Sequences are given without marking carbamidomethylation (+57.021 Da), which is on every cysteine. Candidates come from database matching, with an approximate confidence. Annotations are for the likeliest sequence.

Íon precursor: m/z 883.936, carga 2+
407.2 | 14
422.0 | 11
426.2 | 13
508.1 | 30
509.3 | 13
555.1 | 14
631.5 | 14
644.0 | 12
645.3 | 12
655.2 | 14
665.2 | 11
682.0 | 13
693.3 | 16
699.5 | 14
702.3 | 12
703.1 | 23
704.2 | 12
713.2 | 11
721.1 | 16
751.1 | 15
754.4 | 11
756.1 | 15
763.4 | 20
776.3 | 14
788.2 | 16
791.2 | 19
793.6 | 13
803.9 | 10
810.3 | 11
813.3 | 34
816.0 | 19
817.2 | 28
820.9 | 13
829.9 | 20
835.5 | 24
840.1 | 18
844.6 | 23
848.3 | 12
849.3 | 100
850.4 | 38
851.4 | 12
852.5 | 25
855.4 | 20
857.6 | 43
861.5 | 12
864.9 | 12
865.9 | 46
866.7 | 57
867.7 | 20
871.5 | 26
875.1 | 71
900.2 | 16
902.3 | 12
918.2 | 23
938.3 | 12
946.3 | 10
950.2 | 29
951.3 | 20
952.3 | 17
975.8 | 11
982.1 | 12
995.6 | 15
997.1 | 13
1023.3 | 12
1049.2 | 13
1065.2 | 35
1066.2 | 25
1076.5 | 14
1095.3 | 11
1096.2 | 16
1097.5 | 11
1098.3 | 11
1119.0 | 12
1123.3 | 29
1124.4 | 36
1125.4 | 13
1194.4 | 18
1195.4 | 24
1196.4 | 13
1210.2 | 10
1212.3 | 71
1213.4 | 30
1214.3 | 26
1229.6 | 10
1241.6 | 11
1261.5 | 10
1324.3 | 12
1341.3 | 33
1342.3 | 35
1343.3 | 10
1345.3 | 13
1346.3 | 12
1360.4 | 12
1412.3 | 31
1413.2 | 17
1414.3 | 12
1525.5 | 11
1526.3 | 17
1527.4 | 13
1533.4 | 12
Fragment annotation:
* 422.0 = y4+
* 665.2 = y7+
* 849.3 = y9+
* 950.2 = y10+
* 1065.2 = y11+
* 1212.3 = y12+
* 1341.3 = y13+
* 1412.3 = y14+
* 1525.5 = y15+
* 426.2 = b4+
* 555.1 = b5+
* 702.3 = b6+
* 817.2 = b7+
* 918.2 = b8+
* 1345.3 = b13+
* 1533.4 = b15+
* 900.2 = b8-H2O+
* 875.1 = parent-H2O++
* 850.4 = y9+ 13C
* 951.3 = y10+ 13C
* 1066.2 = y11+ 13C
* 1213.4 = y12+ 13C
* 1346.3 = b13+ 13C
* 1413.2 = y14+ 13C
What it could be: {"LQLAEFDTPSGSVGMSK": 0.99}
Elemental formula: C76H123N19O27S; Matched intensity: 34%; Bonds covered: 10 of 16; Neutral mass: 1765.857 Da; Order not shown by the fragments: L1-Q2, P9-S10, G11-V13, G14-M15, S16-K17

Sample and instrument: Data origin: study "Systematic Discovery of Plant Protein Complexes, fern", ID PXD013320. The sample originates from Ceratopteris richardii. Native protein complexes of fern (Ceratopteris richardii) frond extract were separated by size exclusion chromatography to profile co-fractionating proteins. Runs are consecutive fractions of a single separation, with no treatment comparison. Recorded for this sample: run type: fraction series; material: frond extract; extract: native extract, size exclusion chromatography. The peptides come from proteins digested with trypsin. The experiment used Orbitrap Fusion as its mass spectrometer. The fragment scans are low resolution (about ±0.5 m/z).